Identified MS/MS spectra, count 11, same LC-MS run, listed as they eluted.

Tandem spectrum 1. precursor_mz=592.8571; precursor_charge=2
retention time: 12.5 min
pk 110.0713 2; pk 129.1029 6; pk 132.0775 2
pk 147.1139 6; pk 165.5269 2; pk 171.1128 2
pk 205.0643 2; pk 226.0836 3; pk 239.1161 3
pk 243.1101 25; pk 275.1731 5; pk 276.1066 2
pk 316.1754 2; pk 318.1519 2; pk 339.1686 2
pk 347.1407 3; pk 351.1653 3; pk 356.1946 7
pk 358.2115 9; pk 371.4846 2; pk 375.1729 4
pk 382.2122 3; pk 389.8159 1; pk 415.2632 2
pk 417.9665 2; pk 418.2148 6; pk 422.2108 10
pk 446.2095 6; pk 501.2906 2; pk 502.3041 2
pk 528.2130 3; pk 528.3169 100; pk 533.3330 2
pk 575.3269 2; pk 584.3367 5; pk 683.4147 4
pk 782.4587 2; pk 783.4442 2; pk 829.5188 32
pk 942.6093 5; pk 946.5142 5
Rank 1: NQIPAKVTSVK
Est. probability: 90%
Molecular formula: C52H93N15O16
Error: +6.1 ppm
Bonds covered: 4 of 10
Protein match: Molybdenum-binding protein (C3Y92_08060, A0A4P6HKM8)
Residues: 7-17
Interpreted peaks:
- 129.1029: y1-H2O+
- 147.1139: y1+
- 226.0836: b2-NH3+
- 243.1101: b2+
- 339.1686: b3-NH3+
- 356.1946: b3+
- 415.2632: y8++
- 533.3330: y5+
- 829.5188: y8+
- 942.6093: y9+

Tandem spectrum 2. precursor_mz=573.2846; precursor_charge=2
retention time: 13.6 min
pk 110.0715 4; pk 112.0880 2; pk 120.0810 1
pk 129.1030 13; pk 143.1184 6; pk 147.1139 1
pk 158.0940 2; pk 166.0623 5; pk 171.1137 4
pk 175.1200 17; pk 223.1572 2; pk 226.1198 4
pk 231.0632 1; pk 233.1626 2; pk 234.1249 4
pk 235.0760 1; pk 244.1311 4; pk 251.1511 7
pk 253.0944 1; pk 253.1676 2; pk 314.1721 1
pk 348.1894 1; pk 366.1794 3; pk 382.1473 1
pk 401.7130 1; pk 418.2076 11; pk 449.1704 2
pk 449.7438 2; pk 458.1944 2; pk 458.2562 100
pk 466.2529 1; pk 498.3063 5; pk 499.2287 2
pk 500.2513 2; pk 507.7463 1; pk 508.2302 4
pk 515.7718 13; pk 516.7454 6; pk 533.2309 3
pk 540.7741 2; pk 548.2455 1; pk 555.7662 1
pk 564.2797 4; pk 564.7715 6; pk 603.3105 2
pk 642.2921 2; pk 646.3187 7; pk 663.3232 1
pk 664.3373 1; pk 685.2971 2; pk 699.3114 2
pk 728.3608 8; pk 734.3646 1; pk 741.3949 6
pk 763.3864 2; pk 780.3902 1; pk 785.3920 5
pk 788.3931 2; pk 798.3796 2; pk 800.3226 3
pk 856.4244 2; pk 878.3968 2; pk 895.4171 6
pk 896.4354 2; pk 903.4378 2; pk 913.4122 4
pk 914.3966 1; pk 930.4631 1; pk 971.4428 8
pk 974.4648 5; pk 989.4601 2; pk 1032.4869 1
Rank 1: DDIRIDQDR
Est. probability: 99%
Molecular formula: C45H76N16O19
Error: +6.4 ppm
Bonds covered: 8 of 8
Protein match: Dissimilatory-type sulfite reductase subunit alpha (dsrA, A0A4P6I528)
Residues: 242-250
Interpreted peaks:
- 112.0880: imm(R-NH3)
- 158.0940: y1-NH3+
- 175.1200: y1+
- 231.0632: b2+
- 401.7130: y6++
- 418.2076: y3+
- 449.7438: y7-NH3++
- 458.2562: y7++
- 498.3063: internal DIRI
- 500.2513: b4+
- 515.7718: y8++
- 533.2309: y4+
- 564.2797: precursor-H2O++
- 564.7715: precursor-NH3++
- 646.3187: y5+
- 728.3608: b6+
- 785.3920: y6-NH3+
- 856.4244: b7+
- 971.4428: b8+

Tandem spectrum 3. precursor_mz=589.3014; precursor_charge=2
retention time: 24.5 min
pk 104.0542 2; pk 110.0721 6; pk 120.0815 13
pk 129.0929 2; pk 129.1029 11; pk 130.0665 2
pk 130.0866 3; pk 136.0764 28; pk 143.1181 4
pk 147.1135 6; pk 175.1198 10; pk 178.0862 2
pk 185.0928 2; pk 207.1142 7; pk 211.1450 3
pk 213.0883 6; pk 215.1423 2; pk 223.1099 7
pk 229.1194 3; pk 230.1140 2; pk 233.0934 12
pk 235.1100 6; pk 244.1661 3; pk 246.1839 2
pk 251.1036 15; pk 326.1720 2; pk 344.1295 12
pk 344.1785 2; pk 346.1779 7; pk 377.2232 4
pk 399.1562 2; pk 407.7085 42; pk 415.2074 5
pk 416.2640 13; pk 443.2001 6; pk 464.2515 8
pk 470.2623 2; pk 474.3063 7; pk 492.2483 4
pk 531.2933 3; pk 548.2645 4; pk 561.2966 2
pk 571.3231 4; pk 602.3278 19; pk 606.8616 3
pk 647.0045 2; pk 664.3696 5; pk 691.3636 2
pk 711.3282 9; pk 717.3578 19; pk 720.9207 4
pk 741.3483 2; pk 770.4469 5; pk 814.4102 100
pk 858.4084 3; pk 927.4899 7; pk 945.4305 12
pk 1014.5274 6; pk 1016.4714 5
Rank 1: YSLPDADAAVR
Est. probability: 99%
Molecular formula: C51H80N14O18
Error: +9.1 ppm
Bonds covered: 8 of 10
Protein match: Efflux RND transporter periplasmic adaptor subunit (C3Y92_16865, A0A4P6HQ36)
Residues: 269-279
Interpreted peaks:
- 136.0764: imm(Y)
- 175.1198: y1+
- 185.0928: internal PD-CO
- 211.1450: internal LP
- 213.0883: internal PD
- 223.1099: a2+
- 233.0934: b2-H2O+
- 251.1036: b2+
- 326.1720: internal LPD
- 346.1779: b3-H2O+
- 399.1562: internal PDAD
- 407.7085: y8++
- 416.2640: y4+
- 464.2515: y9++
- 531.2933: y5+
- 602.3278: y6+
- 717.3578: y7+
- 814.4102: y8+
- 927.4899: y9+
- 1014.5274: y10+
Further peaks fit a co-eluting peptide: YASFYNQMR, 2+, precursor 590.27. Ions: b2+ 235.1100, y4+ 548.2645, y5+ 711.3282, y7+ 945.4305, y8+ 1016.4714

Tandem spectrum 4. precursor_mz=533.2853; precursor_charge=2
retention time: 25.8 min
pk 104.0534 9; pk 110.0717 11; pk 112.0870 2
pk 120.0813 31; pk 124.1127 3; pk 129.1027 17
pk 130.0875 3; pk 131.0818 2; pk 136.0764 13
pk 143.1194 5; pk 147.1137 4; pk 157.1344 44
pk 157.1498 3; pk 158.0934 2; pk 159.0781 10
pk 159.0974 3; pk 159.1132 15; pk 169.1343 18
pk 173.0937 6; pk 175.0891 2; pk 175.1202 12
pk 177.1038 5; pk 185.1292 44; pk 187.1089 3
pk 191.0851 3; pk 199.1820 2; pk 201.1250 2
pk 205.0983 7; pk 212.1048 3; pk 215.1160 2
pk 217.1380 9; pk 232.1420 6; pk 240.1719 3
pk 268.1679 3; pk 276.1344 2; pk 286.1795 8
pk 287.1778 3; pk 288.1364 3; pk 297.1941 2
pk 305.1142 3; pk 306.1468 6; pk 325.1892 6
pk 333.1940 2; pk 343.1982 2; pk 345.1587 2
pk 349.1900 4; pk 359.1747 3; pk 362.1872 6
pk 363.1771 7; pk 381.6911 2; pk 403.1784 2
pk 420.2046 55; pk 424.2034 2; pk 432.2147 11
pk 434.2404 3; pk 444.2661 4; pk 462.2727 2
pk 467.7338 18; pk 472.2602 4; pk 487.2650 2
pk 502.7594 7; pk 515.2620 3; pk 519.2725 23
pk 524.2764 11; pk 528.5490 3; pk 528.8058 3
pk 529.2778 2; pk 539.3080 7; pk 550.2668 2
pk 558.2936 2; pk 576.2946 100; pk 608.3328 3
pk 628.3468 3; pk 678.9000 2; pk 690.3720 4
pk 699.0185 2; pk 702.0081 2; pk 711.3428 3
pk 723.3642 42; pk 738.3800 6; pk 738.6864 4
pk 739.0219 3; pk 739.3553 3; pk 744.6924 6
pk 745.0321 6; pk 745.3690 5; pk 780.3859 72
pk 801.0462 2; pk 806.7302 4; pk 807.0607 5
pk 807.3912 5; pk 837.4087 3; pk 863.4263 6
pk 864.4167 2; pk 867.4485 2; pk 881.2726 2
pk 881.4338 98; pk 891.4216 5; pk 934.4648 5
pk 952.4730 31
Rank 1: LATGFGVGMGR
Est. probability: 99%
Molecular formula: C46H76N14O13S
Error: +11.6 ppm
Bonds covered: 9 of 10
Protein match: Oxidoreductase (C3Y92_09000, A0A4P6HLC2)
Residues: 42-52
Interpreted peaks:
- 104.0534: imm(M)
- 112.0870: imm(R-NH3)
- 120.0813: imm(F)
- 131.0818: internal TG-CO
- 157.1344: a2+
- 158.0934: y1-NH3+
- 159.0781: internal TG
- 173.0937: internal AT
- 175.1202: y1+
- 177.1038: internal GF-CO
- 185.1292: b2+
- 205.0983: internal GF
- 215.1160: y2-NH3+
- 232.1420: y2+
- 268.1679: b3-H2O+
- 286.1795: b3+
- 288.1364: internal VGM
- 306.1468: internal TGF
- 325.1892: b4-H2O+
- 343.1982: b4+
- 345.1587: internal GVGM
- 362.1872: y7++
- 403.1784: y4-NH3+
- 420.2046: y4+
- 432.2147: y9-H2O++
- 467.7338: y10-H2O++
- 472.2602: b5-H2O+
- 519.2725: y5+
- 524.2764: precursor-H2O++
- 529.2778: b6-H2O+
- 576.2946: y6+
- 628.3468: b7-H2O+
- 723.3642: y7+
- 780.3859: y8+
- 863.4263: y9-H2O+
- 864.4167: y9-NH3+
- 881.4338: y9+
- 934.4648: y10-H2O+
- 952.4730: y10+

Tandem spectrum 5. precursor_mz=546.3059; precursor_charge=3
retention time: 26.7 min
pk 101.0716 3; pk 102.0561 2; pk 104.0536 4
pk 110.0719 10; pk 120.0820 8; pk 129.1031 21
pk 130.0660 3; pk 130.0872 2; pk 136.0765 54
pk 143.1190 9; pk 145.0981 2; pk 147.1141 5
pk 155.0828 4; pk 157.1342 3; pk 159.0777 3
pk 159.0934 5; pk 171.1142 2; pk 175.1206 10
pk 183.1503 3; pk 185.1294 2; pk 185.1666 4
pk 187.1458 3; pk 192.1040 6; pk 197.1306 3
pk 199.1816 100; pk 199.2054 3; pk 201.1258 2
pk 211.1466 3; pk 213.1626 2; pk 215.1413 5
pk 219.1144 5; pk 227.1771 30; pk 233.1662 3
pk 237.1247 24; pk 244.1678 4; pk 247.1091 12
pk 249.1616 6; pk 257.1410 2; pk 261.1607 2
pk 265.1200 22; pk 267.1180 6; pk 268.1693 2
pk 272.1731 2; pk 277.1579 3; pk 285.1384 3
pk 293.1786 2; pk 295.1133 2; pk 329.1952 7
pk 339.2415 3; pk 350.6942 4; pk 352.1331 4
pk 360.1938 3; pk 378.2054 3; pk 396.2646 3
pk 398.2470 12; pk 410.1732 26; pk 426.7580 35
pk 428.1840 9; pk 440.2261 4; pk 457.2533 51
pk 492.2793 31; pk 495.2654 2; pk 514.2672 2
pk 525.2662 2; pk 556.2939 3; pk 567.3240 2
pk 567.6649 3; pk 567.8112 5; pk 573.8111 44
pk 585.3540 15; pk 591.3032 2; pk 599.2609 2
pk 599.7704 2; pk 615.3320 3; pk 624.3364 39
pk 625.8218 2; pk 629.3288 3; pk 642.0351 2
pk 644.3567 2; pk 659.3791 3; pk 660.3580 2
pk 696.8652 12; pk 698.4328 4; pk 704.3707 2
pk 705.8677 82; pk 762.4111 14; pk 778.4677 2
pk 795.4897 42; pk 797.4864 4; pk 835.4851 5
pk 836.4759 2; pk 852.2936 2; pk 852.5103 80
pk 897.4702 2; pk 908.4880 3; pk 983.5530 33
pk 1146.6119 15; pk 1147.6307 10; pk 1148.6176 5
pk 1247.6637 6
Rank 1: IIYTYMGPLKPNAR
Est. probability: 99%
Molecular formula: C76H121N19O19S
Error: +9.3 ppm
Bonds covered: 11 of 13
Protein match: Homocysteine biosynthesis enzyme sulfur-incorporation domain-containing protein (C3Y92_19940, A0A4P6HRB6)
Residues: 182-195
Interpreted peaks:
- 104.0536: imm(M)
- 136.0765: imm(Y)
- 155.0828: internal GP
- 175.1206: y1+
- 183.1503: internal PL-CO
- 199.1816: a2+
- 211.1466: internal PL
- 227.1771: b2+
- 237.1247: internal YT-CO
- 247.1091: internal YT-H2O
- 249.1616: internal IY-CO
- 265.1200: internal YT
- 267.1180: internal YM-CO
- 268.1693: internal GPL
- 277.1579: internal IY
- 293.1786: y5++
- 295.1133: internal YM
- 339.2415: internal PLK
- 352.1331: internal YMG
- 360.1938: internal IYT-H2O
- 378.2054: internal IYT
- 396.2646: internal GPLK
- 398.2470: y7++
- 410.1732: internal YTY-H2O
- 426.7580: y8++
- 428.1840: internal YTY
- 440.2261: y4-NH3+
- 457.2533: y4+
- 492.2793: y9++
- 573.8111: y10++
- 585.3540: y5+
- 615.3320: y11-H2O++
- 624.3364: y11++
- 696.8652: y12-H2O++
- 698.4328: y6+
- 705.8677: y12++
- 762.4111: y13++
- 778.4677: y7-NH3+
- 795.4897: y7+
- 835.4851: y8-NH3+
- 852.5103: y8+
- 983.5530: y9+
- 1146.6119: y10+
- 1247.6637: y11+

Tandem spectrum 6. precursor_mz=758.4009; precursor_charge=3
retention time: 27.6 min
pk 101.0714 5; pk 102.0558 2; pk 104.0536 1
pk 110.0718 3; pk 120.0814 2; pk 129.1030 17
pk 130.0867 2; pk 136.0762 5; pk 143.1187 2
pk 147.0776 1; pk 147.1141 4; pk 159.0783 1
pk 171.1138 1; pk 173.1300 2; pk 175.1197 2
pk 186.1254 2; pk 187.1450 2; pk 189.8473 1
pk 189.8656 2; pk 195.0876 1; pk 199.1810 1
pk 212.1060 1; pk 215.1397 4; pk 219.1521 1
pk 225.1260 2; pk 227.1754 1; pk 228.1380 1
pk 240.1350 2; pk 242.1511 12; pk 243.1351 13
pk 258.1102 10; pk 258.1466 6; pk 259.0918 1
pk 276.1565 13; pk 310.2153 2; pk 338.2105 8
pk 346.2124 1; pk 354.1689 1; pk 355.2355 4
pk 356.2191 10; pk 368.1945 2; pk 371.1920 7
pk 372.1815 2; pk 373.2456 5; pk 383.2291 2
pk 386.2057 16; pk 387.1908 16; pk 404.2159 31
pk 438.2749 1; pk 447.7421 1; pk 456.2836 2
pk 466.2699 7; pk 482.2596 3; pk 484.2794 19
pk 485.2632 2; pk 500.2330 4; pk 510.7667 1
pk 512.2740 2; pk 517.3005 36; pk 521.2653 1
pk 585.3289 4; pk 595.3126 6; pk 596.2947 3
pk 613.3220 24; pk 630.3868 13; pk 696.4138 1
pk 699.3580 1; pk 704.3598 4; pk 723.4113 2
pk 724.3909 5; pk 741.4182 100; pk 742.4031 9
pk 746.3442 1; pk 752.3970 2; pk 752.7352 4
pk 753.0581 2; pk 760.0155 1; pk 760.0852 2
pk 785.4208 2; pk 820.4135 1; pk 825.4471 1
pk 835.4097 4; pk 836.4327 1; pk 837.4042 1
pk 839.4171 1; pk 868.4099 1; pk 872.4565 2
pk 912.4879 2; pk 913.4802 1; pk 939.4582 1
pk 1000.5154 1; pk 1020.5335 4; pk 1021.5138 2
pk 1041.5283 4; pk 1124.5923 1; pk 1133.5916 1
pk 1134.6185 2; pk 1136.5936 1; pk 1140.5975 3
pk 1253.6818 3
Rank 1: RVPETLSEEVIGKMGATEAQK
Est. probability: 90%
Molecular formula: C96H165N27O34S
Error: +3.3 ppm
Bonds covered: 10 of 20
Protein match: NAD(P)H dehydrogenase (quinone) (C3Y92_00660, A0A4P6HL79)
Residues: 37-57
Interpreted peaks:
- 101.0714: imm(Q)
- 102.0558: imm(E)
- 104.0536: imm(M)
- 120.0814: b2-NH3++
- 129.1030: y1-H2O+
- 130.0867: y1-NH3+
- 147.1141: y1+
- 258.1466: y2-NH3+
- 346.2124: y3+
- 447.7421: b8-H2O++
- 482.2596: y9++
- 510.7667: y10++
- 521.2653: b9++
- 696.4138: b6+
- 704.3598: y7+
- 752.3970: precursor-H2O+++
- 752.7352: precursor-NH3+++
- 785.4208: b14++
- 835.4097: y8+
- 912.4879: b8+
- 1000.5154: y19-H2O++
- 1020.5335: y10+
- 1041.5283: b9+
- 1133.5916: y11+
- 1140.5975: b10+
- 1253.6818: b11+

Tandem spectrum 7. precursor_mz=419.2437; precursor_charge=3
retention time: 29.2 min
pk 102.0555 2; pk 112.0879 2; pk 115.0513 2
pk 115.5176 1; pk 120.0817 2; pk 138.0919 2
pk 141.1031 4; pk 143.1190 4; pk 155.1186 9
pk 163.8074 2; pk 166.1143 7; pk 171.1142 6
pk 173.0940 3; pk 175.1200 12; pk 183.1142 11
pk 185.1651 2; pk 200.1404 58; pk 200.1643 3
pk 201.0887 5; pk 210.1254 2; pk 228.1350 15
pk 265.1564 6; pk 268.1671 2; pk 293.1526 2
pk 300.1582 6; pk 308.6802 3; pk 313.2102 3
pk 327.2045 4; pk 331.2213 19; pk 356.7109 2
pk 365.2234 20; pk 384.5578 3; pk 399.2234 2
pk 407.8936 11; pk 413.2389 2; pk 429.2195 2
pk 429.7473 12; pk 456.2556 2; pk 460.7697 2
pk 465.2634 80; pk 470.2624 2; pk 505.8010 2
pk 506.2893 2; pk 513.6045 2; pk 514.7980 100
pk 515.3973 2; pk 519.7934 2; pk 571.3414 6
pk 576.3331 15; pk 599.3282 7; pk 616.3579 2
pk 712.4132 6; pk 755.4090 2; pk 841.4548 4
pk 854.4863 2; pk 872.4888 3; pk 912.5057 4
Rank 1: NLVAELGLDRR
Est. probability: 99%
Molecular formula: C53H94N18O17
Error: +3.8 ppm
Bonds covered: 8 of 10
Protein match: Glycogen synthase (glgA, A0A4P6HKG6)
Residues: 288-298
Interpreted peaks:
- 102.0555: imm(E)
- 112.0879: imm(R-NH3)
- 143.1190: internal VA-CO
- 166.1143: y2++
- 171.1142: internal VA
- 173.0940: internal AE-CO
- 175.1200: y1+
- 200.1404: a2+
- 201.0887: internal AE
- 210.1254: b2-H2O+
- 228.1350: b2+
- 300.1582: internal VAE
- 308.6802: y5++
- 313.2102: y2-H2O+
- 327.2045: b3+
- 331.2213: y2+
- 356.7109: y6-NH3++
- 365.2234: y6++
- 399.2234: internal LGLD
- 413.2389: precursor-H2O+++
- 429.2195: y3-NH3+
- 429.7473: y7++
- 456.2556: y8-H2O++
- 465.2634: y8++
- 506.2893: y9-NH3++
- 514.7980: y9++
- 571.3414: y10++
- 599.3282: y5-NH3+
- 616.3579: y5+
- 712.4132: y6-NH3+
- 841.4548: y7-NH3+

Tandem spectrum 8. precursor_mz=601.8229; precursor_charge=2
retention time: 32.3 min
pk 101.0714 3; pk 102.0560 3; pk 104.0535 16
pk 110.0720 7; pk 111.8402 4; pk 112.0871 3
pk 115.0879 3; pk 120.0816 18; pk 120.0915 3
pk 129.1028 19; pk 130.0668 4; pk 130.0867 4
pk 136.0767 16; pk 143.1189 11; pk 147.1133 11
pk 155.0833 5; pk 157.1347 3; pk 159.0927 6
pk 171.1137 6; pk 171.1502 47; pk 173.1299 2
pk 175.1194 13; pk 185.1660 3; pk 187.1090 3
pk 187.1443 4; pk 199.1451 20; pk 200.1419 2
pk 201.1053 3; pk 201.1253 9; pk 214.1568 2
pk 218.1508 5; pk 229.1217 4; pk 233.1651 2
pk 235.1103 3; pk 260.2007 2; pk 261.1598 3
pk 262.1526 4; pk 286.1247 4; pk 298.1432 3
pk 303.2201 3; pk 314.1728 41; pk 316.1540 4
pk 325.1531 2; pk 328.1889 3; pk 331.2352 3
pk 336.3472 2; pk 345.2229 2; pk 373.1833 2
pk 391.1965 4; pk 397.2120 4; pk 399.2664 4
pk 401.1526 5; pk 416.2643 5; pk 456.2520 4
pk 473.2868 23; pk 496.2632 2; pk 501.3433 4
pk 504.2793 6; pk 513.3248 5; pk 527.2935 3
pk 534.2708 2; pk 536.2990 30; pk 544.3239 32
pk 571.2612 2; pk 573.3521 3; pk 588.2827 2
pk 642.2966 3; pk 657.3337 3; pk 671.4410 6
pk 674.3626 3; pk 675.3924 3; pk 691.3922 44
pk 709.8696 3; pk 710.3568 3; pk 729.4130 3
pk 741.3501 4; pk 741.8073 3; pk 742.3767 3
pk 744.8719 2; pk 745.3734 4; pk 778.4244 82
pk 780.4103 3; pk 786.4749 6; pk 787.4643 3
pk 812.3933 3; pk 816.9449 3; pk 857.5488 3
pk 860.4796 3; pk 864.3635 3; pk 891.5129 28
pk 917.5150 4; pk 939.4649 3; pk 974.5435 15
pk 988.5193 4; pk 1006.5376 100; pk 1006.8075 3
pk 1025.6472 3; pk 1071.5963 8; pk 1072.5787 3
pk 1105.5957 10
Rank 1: MPGMDGIAVLAK
Est. probability: 99%
Molecular formula: C52H91N13O15S2
Error: +9.4 ppm
Bonds covered: 9 of 11
Protein match: Histidine kinase (C3Y92_03785, A0A4P6HH16)
Residues: 56-67
Interpreted peaks:
- 104.0535: imm(M)
- 129.1028: y1-H2O+
- 130.0867: y1-NH3+
- 147.1133: y1+
- 200.1419: y2-H2O+
- 201.1053: a2+
- 201.1253: y2-NH3+
- 218.1508: y2+
- 286.1247: b3+
- 331.2352: y3+
- 501.3433: y5+
- 527.2935: y11-H2O++
- 536.2990: y11++
- 671.4410: y7+
- 786.4749: y8+
- 917.5150: y9+
- 974.5435: y10+
- 1071.5963: y11+

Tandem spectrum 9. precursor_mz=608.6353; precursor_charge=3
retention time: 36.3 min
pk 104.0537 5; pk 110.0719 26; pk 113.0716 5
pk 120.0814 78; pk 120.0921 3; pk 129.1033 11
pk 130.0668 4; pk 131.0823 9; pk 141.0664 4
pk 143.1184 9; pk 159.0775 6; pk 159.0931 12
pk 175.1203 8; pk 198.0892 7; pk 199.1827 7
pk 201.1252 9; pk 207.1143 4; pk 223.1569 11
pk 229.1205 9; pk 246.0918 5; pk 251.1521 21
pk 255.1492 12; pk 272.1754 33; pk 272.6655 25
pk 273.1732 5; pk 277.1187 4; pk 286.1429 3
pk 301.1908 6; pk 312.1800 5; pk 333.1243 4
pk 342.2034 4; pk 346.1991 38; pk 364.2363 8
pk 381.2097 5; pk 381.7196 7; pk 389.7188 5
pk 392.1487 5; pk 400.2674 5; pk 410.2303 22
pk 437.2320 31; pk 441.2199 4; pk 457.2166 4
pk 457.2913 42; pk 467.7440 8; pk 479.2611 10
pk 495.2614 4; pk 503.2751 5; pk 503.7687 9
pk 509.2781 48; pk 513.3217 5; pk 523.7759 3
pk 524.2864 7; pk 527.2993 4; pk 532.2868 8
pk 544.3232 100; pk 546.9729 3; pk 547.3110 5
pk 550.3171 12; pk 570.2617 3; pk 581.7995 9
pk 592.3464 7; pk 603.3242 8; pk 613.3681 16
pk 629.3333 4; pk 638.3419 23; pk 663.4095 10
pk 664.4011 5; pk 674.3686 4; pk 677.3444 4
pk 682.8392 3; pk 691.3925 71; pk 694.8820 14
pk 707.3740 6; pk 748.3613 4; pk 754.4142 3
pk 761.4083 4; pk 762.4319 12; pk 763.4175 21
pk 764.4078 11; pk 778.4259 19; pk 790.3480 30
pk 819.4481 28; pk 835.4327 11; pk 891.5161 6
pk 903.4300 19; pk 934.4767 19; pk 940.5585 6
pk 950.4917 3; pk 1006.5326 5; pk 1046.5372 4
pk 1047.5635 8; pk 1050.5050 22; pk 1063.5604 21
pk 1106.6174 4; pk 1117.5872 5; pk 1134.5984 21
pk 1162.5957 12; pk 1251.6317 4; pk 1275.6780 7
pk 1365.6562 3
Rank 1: GTGIMNSIFLGYEEHR
Est. probability: 99%
Molecular formula: C80H122N22O25S
Error: +9.2 ppm
Bonds covered: 10 of 15
Protein match: Large ribosomal subunit assembly factor BipA (typA, A0A4P6HLH3)
Residues: 466-481
Interpreted peaks:
- 104.0537: imm(M)
- 110.0719: imm(H)
- 120.0814: imm(F)
- 131.0823: a2+
- 141.0664: b2-H2O+
- 159.0775: b2+
- 175.1203: y1+
- 198.0892: b3-H2O+
- 277.1187: y4-NH3++
- 312.1800: y2+
- 441.2199: y3+
- 570.2617: y4+
- 682.8392: y11++
- 748.3613: y12++
- 790.3480: y6+
- 903.4300: y7+
- 1050.5050: y8+
- 1365.6562: b13-H2O+
Further peaks fit a co-eluting peptide: WLHLIDLDGAFSGKPR, 3+, precursor 609.00. Ions: y2+ 272.1754, y3+ 400.2674, b3+ 437.2320, y4+ 457.2913, y5+ 544.3232, b4+ 550.3171, y6+ 691.3925, y7+ 762.4319, b6+ 778.4259, y8+ 819.4481, b7+ 891.5161, y9+ 934.4767, y10+ 1047.5635, b9+ 1063.5604, b10+ 1134.5984, y11+ 1162.5957, y12+ 1275.6780

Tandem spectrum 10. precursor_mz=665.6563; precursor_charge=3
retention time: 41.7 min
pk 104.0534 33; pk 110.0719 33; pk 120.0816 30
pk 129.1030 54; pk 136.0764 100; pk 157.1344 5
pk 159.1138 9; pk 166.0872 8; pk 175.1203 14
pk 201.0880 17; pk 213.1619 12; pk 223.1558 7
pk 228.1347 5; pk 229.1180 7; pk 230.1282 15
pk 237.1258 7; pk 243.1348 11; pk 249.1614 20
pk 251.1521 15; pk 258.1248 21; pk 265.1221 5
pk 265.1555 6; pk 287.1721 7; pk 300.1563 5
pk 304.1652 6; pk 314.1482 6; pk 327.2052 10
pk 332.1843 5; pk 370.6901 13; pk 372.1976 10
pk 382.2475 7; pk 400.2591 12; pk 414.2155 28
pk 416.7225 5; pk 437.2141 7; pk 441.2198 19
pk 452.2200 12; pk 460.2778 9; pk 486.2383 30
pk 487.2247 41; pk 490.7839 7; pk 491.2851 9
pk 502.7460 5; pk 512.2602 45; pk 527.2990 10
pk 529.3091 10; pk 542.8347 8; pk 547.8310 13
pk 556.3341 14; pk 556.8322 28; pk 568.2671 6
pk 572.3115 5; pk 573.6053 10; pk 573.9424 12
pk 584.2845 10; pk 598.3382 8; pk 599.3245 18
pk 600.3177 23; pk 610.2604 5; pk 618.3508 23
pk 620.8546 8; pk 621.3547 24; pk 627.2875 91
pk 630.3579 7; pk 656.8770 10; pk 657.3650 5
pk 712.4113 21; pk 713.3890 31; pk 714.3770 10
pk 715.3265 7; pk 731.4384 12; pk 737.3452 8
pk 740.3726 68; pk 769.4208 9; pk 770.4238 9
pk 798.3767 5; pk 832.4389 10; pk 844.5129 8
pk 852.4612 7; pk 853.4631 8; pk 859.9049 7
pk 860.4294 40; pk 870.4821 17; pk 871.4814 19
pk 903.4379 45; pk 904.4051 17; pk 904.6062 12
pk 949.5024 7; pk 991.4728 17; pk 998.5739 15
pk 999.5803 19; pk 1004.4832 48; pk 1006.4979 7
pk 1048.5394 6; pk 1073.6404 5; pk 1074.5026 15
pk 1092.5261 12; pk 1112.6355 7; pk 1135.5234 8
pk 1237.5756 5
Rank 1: YLHLADFMTYLDAHER
Est. probability: 99%
Molecular formula: C91H131N23O26S
Error: +5.7 ppm
Bonds covered: 13 of 15
Protein match: Alpha-1,4 glucan phosphorylase (C3Y92_18205, A0A4P6HP61)
Residues: 759-774
Interpreted peaks:
- 104.0534: imm(M)
- 110.0719: imm(H)
- 120.0816: imm(F)
- 136.0764: imm(Y)
- 175.1203: y1+
- 223.1558: internal LH-CO
- 229.1180: internal LD
- 237.1258: internal TY-CO
- 249.1614: a2+
- 251.1521: internal LH
- 265.1221: internal TY
- 300.1563: internal LAD
- 304.1652: y2+
- 314.1482: y5++
- 370.6901: y6++
- 414.2155: b3+
- 437.2141: internal HLAD
- 441.2198: y3+
- 452.2200: y7++
- 502.7460: y8++
- 512.2602: y4+
- 527.2990: b4+
- 568.2671: y9++
- 573.6053: y14+++
- 573.9424: y14+++ isotope
- 598.3382: b5+
- 610.2604: y5-NH3+
- 627.2875: y5+
- 740.3726: y6+
- 832.4389: a7+
- 859.9049: y14++
- 860.4294: b7+
- 903.4379: y7+
- 991.4728: b8+
- 1004.4832: y8+
- 1074.5026: b9-H2O+
- 1092.5261: b9+
- 1135.5234: y9+
- 1237.5756: b10-H2O+

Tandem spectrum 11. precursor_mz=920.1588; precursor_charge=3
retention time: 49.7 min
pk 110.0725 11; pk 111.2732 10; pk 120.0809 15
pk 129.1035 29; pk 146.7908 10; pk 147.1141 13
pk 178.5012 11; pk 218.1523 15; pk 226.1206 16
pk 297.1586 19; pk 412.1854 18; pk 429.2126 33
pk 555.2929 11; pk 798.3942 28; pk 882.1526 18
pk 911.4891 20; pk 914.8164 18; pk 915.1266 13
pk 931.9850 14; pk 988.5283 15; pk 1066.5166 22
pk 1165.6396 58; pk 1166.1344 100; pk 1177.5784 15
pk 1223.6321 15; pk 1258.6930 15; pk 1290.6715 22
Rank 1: DKANPGSLILSGAMLLEHIGWHEAAK
Est. probability: 90%
Molecular formula: C123H196N34O36S
Error: +9.9 ppm
Bonds covered: 10 of 25
Protein match: isocitrate dehydrogenase (NADP(+)) (C3Y92_12950, A0A4P6HM41)
Residues: 316-341
Interpreted peaks:
- 110.0725: imm(H)
- 129.1035: y1-H2O+
- 147.1141: y1+
- 218.1523: y2+
- 226.1206: b2-H2O+
- 297.1586: b3-H2O+
- 412.1854: b4-NH3+
- 429.2126: b4+
- 555.2929: y5+
- 798.3942: y7+
- 911.4891: y8+
- 931.9850: y17++
- 988.5283: y18++
- 1165.6396: y22++
- 1166.1344: y22++ isotope
- 1177.5784: y10+
- 1290.6715: y11+

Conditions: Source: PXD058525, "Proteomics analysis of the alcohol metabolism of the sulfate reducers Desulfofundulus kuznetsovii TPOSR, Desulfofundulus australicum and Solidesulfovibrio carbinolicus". Digestion was done with trypsin. The instrument in this experiment was Orbitrap Exploris 480; ions were fragmented by HCD.